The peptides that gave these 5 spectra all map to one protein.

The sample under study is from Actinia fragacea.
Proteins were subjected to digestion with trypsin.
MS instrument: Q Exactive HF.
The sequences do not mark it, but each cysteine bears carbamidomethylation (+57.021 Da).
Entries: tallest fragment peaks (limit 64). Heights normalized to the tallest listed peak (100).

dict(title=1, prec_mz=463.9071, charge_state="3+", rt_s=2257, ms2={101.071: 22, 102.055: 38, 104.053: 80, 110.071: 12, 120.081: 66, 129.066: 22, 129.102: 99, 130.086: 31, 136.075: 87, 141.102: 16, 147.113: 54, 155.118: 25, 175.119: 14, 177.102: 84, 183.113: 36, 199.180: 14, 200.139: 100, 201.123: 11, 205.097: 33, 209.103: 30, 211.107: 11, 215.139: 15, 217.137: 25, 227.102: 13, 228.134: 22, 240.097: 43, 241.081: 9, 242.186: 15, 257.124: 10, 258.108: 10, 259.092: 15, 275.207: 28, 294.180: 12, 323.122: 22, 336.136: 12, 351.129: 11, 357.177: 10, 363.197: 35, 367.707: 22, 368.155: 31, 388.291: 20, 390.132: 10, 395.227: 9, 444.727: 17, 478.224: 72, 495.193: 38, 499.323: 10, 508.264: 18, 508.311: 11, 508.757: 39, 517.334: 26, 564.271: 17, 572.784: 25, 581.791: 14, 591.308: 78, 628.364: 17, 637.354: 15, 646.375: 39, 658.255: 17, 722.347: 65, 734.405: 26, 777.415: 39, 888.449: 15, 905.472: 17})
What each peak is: y1 = 147.113, y2 = 275.207, y3 = 388.291, y4 = 517.334, y5 = 646.375, y6 = 777.415, y7 = 905.472, y9++ = 581.791, b2 = 228.134, b3 = 357.177, y1-H2O = 129.102, y1-NH3 = 130.086, y4-H2O = 499.323, y5-H2O = 628.364, y7-NH3 = 888.449, y7-NH3++ = 444.727, y8-H2O++ = 508.264, y8-NH3++ = 508.757, y9-H2O++ = 572.784, b2-NH3 = 211.107, a2 = 200.139, int(MEE) = 390.132, imm. Q = 101.071, imm. E = 102.055, imm. M = 104.053
Top hit: NLEQQMEELKK [high]
Further peaks fit a co-eluting peptide: AHGGGDYPELTFK, 3+, precursor 464.56. Ions: b2 = 209.103, y2 = 294.180, y3 = 395.227, b6 = 495.193, y4 = 508.311, y5 = 637.354, b7 = 658.255, y6 = 734.405

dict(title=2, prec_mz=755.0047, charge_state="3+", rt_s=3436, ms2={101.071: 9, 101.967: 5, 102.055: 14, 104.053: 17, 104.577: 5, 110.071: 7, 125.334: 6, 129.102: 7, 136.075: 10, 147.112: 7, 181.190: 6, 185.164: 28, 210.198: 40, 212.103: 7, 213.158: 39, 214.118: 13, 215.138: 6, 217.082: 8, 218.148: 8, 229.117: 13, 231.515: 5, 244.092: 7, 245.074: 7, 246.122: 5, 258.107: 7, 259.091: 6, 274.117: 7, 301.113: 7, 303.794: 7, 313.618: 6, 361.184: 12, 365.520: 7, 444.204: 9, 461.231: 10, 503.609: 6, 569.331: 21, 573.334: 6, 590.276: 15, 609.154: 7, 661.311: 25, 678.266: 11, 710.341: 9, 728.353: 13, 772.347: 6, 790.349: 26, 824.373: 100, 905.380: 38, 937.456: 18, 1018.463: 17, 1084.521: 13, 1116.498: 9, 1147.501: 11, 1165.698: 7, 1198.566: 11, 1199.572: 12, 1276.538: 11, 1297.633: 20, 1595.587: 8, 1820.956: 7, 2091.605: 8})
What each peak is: y1 = 147.112, y2 = 218.148, y4 = 461.231, y5 = 590.276, y6 = 661.311, y7 = 790.349, y8 = 905.380, y9 = 1018.463, y10 = 1147.501, y11 = 1276.538, b2 = 229.117, b7 = 728.353, b10 = 1116.498, y1-H2O = 129.102, y4-NH3 = 444.204, y7-H2O = 772.347, b7-H2O = 710.341, int(DGQ) = 301.113, imm. Q = 101.071, imm. E = 102.055, imm. M = 104.053
Top hit: LDGQVNTMQEELDEAENEAK [high]

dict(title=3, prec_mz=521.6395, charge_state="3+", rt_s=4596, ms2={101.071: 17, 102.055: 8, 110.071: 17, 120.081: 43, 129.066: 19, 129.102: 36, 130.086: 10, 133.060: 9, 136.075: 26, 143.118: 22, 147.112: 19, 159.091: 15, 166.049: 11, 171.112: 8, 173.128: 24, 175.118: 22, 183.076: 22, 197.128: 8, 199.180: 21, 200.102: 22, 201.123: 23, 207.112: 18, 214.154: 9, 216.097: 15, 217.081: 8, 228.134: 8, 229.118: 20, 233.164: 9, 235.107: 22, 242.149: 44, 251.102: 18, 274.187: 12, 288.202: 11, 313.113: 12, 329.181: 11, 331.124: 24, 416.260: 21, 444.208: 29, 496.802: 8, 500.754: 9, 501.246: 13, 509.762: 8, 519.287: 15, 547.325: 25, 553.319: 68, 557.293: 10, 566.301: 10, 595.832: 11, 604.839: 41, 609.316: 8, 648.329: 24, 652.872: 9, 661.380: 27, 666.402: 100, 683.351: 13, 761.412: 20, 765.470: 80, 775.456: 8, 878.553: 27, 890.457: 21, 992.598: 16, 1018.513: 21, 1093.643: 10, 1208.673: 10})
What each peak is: y1 = 175.118, y2 = 288.202, y3 = 416.260, y4 = 553.319, y5 = 666.402, y6 = 765.470, y7 = 878.553, y8 = 992.598, y8++ = 496.802, y9 = 1093.643, y9++ = 547.325, y10 = 1208.673, y10++ = 604.839, y11++ = 661.380, b2 = 129.066, b3 = 242.149, y10-H2O++ = 595.832, y11-NH3++ = 652.872, a2 = 101.071, a3 = 214.154, int(GI-CO) = 143.118, int(GI) = 171.112, int(ID-CO) = 201.123, int(TN) = 216.097, int(DT) = 217.081, int(NL) = 228.134, int(ID) = 229.118, int(DTN-H2O) = 313.113, int(TNL) = 329.181, int(DTN) = 331.124, int(IDTN) = 444.208, imm. H = 110.071
Top hit: AGIIDTNLVLHQLR [high]
Further peaks fit a co-eluting peptide: AQSFIQELESERK, 3+, precursor 522.27. Ions: y1 = 147.112, b2 = 200.102, y4 = 519.287, y5 = 648.329, y6 = 761.412, y7 = 890.457, y8 = 1018.513

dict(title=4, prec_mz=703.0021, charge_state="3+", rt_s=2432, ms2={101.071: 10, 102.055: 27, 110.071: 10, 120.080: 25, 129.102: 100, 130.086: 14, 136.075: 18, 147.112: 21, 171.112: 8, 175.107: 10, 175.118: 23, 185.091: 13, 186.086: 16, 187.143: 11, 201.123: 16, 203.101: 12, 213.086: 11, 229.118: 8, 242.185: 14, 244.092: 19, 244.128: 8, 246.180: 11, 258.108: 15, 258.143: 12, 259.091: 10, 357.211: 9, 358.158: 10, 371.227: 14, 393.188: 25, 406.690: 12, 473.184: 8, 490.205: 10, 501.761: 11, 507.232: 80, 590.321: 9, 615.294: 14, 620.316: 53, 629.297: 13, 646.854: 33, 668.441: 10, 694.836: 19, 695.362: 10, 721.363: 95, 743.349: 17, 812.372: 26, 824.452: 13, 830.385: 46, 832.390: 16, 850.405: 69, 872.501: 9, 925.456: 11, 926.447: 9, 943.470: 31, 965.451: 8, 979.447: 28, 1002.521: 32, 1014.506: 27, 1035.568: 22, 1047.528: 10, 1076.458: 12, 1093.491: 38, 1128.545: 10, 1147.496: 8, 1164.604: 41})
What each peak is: y1 = 175.118, y3 = 393.188, y4 = 507.232, y5 = 620.316, y6 = 721.363, y7 = 850.405, y8 = 979.447, y9 = 1093.491, b2 = 244.128, b3 = 357.211, b5 = 615.294, b6 = 743.349, b7 = 830.385, b8 = 943.470, b9 = 1014.506, b10 = 1128.545, b11++ = 629.297, y4-NH3 = 490.205, y7-H2O = 832.390, y9-NH3 = 1076.458, y10-NH3 = 1147.496, b7-H2O = 812.372, b7-H2O++ = 406.690, b8-H2O = 925.456, b8-NH3 = 926.447, int(AN) = 186.086, int(SL) = 201.123, int(DL) = 229.118, int(NE) = 244.092, int(EQ) = 258.108, int(EE) = 259.091, int(DLE) = 358.158, imm. Q = 101.071, imm. E = 102.055
Top hit: KDLEEQSLANEETINSMR [high]

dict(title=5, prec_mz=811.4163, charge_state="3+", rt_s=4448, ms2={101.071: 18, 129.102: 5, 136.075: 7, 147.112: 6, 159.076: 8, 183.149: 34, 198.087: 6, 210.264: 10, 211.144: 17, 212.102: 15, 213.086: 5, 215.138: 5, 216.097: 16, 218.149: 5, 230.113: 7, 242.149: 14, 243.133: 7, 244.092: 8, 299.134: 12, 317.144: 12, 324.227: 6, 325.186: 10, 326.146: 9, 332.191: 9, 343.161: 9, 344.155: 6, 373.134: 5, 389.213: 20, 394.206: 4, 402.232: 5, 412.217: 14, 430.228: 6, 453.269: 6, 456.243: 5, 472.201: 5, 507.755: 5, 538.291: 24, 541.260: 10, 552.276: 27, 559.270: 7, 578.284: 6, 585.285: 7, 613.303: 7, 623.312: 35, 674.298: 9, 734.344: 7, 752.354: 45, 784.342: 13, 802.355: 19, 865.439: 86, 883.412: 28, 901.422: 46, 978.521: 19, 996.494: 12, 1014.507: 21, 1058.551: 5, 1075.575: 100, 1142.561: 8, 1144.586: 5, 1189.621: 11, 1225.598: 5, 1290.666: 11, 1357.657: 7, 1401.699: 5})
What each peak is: y1 = 147.112, y2 = 218.149, y3 = 332.191, y4 = 389.213, y5 = 552.276, y6 = 623.312, y7 = 752.354, y8 = 865.439, y9 = 978.521, y10 = 1075.575, y10++ = 538.291, y11 = 1189.621, y12 = 1290.666, y19++ = 1058.551, b2 = 159.076, b3 = 216.097, b4 = 317.144, b5 = 430.228, b6 = 559.270, b7 = 674.298, b8 = 802.355, b9 = 901.422, b10 = 1014.507, b11 = 1142.561, b13 = 1357.657, y1-H2O = 129.102, y7-H2O = 734.344, y13-NH3 = 1401.699, b3-H2O = 198.087, b4-H2O = 299.134, b5-H2O = 412.217, b6-H2O = 541.260, b8-H2O = 784.342, b9-H2O = 883.412, b10-H2O = 996.494, b12-H2O = 1225.598, a5 = 402.232, int(PI-CO) = 183.149, int(PI) = 211.144, int(NP) = 212.102, int(TL) = 215.138, int(QT) = 230.113, int(IQ) = 242.149, int(LE) = 243.133, int(DQ) = 244.092, int(PIL) = 324.227, int(NPI) = 325.186, int(QTN-H2O) = 326.146, int(DQV) = 343.161, int(QTN) = 344.155, int(EDQ) = 373.134, int(PILE) = 453.269, int(DQVI) = 456.243, int(EDQV) = 472.201, imm. Q = 101.071, imm. Y = 136.075
Top hit: TGGTLEDQVIQTNPILEAYGNAK [high]

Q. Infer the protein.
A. Myosin heavy chain, striated muscle-like isoform X1 (LOC116299520, A0A6P8IE54, Actinia tenebrosa).